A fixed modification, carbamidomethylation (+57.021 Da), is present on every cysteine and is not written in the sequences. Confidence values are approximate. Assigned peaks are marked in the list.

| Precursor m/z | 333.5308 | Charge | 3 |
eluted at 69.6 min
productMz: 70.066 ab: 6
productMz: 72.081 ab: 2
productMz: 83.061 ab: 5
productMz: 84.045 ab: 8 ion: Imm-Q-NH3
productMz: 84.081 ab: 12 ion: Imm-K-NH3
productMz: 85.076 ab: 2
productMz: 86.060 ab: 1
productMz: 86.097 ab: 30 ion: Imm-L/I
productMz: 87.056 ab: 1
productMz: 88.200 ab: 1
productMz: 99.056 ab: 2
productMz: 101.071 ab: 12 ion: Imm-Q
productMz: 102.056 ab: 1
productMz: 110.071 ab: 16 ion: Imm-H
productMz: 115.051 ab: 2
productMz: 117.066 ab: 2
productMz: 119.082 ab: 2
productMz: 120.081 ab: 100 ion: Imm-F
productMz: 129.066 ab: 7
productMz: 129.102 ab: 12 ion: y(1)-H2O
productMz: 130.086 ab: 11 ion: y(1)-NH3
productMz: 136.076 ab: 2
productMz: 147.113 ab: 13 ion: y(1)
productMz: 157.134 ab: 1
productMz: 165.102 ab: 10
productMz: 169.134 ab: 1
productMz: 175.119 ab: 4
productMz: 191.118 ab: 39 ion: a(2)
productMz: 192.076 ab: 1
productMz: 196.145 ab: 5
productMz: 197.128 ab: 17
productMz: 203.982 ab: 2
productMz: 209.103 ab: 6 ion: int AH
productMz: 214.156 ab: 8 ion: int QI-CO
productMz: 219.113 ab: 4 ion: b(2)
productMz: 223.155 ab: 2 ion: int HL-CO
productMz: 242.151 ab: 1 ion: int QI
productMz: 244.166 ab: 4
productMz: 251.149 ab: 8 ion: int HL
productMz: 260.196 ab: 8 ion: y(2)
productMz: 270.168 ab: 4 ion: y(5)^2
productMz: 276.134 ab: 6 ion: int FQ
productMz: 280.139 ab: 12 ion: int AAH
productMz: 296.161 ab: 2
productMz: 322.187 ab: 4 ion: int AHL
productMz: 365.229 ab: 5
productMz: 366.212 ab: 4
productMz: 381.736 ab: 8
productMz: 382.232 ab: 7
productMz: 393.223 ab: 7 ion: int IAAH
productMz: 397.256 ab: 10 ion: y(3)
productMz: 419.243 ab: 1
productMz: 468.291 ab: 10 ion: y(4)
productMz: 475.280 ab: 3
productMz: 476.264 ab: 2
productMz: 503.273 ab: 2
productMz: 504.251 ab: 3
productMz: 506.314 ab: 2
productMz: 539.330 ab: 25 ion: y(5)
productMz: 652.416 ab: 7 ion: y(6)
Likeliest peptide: AFQIAAHLK
Estimated confidence: near certain, 99%
Mods: none
Elemental formula: C47H75N13O11
Calculated monoisotopic mass: 997.5709 Da
Bonds covered: 7 of 8
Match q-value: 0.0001
Precursor neutral mass: 997.571 Da
Residues whose order the peaks leave open: A1-F2

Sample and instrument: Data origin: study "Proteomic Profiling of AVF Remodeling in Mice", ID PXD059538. The sample was taken from Mus musculus. Sample details: material: inferior vena cava tissue; time: postoperative day 7. The sample was digested using trypsin. The data come from Q Exactive HF.